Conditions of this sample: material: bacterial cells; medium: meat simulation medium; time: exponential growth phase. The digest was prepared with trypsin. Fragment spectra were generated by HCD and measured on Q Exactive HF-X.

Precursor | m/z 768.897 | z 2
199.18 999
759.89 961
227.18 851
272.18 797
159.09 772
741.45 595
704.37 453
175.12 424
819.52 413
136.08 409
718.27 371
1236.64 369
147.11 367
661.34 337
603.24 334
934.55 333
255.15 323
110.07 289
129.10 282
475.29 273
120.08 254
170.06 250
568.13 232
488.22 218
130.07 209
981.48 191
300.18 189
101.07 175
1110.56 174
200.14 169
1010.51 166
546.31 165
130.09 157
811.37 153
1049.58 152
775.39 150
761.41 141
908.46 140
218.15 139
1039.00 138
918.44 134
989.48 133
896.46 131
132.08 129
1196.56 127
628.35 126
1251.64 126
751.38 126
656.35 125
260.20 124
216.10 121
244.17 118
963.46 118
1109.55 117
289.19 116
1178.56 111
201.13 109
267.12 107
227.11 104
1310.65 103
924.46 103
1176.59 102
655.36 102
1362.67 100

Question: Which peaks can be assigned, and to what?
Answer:
- y1 +R, 175.12
- y7, 819.52
- y8 +D, 934.55
- y9 +D, 1049.58
- y11 +SD, 1251.64
- y12^2 +R, 704.37
- b4, 488.22
- b5 +D, 603.24
- b6 +D, 718.27
- b10, 1178.56
- b12 +IA, 1362.67
- precursor-H2O^2, 759.89
- imm(F), 120.08

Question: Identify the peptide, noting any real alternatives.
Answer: ERSDDDFLTVIAR, 0.99